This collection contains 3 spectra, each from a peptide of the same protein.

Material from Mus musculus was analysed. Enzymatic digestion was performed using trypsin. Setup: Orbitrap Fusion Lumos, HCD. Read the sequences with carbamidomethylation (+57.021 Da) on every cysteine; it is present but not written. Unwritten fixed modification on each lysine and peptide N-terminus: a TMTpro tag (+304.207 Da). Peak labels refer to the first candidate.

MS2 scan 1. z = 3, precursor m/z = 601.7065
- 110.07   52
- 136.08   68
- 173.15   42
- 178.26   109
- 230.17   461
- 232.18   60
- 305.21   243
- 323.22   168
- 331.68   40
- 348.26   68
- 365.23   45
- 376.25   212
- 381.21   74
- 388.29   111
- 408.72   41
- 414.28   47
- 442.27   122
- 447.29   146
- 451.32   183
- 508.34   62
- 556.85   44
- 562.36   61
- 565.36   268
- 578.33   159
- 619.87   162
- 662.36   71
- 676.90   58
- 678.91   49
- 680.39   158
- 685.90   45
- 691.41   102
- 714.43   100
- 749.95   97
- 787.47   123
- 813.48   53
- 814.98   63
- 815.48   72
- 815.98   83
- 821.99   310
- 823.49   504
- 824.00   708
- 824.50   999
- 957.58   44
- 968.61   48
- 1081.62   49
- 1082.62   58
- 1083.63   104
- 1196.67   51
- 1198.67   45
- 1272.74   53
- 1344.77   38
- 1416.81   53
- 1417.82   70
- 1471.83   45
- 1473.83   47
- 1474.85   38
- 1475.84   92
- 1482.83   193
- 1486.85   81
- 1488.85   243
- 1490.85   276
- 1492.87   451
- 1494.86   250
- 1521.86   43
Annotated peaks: 305.21 -> tag ion | 348.26 -> a1 | 376.25 -> b1 | 447.29 -> b2 | 451.32 -> y1 | 556.85 -> y4 2+ | 562.36 -> b5 2+ | 565.36 -> y2 | 578.33 -> b3 | 619.87 -> b6 2+ | 676.90 -> b7 2+ | 678.91 -> y6 2+ | 680.39 -> y3 | 691.41 -> b4 | 714.43 -> y7 2+
Candidates, best first:
1) AAMLKDNK - firm

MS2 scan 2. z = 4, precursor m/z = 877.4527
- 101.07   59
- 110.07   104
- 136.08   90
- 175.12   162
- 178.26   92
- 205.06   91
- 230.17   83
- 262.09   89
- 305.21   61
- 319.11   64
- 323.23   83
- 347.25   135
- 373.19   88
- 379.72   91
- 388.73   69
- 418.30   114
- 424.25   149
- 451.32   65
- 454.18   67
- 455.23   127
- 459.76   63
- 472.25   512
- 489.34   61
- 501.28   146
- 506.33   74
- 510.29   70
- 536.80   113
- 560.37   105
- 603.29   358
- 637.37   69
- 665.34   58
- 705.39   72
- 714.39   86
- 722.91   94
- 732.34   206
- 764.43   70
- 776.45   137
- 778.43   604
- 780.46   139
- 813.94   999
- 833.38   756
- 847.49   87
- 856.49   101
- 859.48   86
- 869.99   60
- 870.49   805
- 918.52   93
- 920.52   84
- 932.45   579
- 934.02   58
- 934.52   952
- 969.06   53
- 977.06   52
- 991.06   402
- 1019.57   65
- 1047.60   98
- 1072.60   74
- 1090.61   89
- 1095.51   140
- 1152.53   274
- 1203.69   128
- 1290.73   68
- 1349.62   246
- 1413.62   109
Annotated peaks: 101.07 -> Imm-Q | 110.07 -> Imm-H | 136.08 -> Imm-Y | 175.12 -> y1 | 205.06 -> int. GM(+15.99) | 262.09 -> int. GGM(+15.99) | 305.21 -> tag ion | 319.11 -> int. GGM(+15.99)G | 418.30 -> b1 | 455.23 -> y4-NH3 | 472.25 -> y4 | 489.34 -> b2 | 560.37 -> b3 | 603.29 -> y5 | 705.39 -> b12-H2O 2+ | 714.39 -> b12 2+ | 732.34 -> y6 | 776.45 -> b5 | 778.43 -> b13 2+ | 813.94 -> b14 2+ | 833.38 -> y7 | 847.49 -> b6 | 870.49 -> b15 2+ | 918.52 -> b7 | 932.45 -> y8 | 934.52 -> b16 2+ | 991.06 -> b17 2+ | 1019.57 -> b8 | 1047.60 -> b18 2+ | 1072.60 -> b9-H2O | 1090.61 -> b9 | 1095.51 -> y9 | 1152.53 -> y10 | 1203.69 -> b10 | 1290.73 -> b11 | 1349.62 -> y13-CH4SO | 1413.62 -> y13
Candidates, best first:
1) LAASEAATAISHQAIQILGGM(+15.99)GYVTEMPAER - firm

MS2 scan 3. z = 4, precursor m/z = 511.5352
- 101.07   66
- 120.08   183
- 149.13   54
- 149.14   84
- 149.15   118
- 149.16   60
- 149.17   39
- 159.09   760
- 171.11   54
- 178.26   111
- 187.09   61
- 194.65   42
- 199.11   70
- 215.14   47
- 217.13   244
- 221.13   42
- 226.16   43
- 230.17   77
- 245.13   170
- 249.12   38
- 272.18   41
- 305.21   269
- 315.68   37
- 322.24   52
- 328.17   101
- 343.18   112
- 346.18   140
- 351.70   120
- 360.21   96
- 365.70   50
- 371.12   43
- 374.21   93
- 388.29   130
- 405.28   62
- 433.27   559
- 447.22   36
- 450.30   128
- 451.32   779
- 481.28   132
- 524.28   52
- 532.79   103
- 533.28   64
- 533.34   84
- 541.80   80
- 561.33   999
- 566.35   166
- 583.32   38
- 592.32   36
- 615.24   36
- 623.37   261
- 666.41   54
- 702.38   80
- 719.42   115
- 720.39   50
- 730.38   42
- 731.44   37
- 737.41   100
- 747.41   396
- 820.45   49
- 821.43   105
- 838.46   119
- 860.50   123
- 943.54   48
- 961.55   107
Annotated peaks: 101.07 -> Imm-Q | 120.08 -> Imm-F | 159.09 -> Imm-W | 171.11 -> int. TP-CO | 199.11 -> int. TP | 215.14 -> int. IT | 217.13 -> int. PF-CO | 221.13 -> int. FT-CO | 226.16 -> y1 2+ | 245.13 -> int. PF | 249.12 -> int. FT | 305.21 -> tag ion | 328.17 -> int. TPF-H2O | 346.18 -> int. TPF | 405.28 -> a1 | 433.27 -> b1 | 447.22 -> int. TPFT | 451.32 -> y1 | 532.79 -> y7-H2O 2+ | 533.28 -> y7-NH3 2+ | 533.34 -> a2 | 541.80 -> y7 2+ | 561.33 -> b2 | 566.35 -> y2 | 583.32 -> y8-H2O 2+ | 592.32 -> y8 2+ | 623.37 -> y3 | 719.42 -> a3 | 720.39 -> y4-NH3 | 730.38 -> b3-NH3 | 737.41 -> y4 | 747.41 -> b3 | 820.45 -> y5-H2O | 821.43 -> y5-NH3 | 838.46 -> y5 | 860.50 -> b4 | 943.54 -> b5-H2O | 961.55 -> b5
Candidates, best first:
1) QQWITPFTNGDK - firm

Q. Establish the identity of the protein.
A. Short-chain specific acyl-CoA dehydrogenase, mitochondrial (Acads, Q07417).

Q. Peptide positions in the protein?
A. QQWITPFTNGDK (137-148), AAMLKDNK (331-338), LAASEAATAISHQAIQILGGMGYVTEMPAER (350-380).

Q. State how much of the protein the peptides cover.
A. 51 of 412 residues; coverage 12%.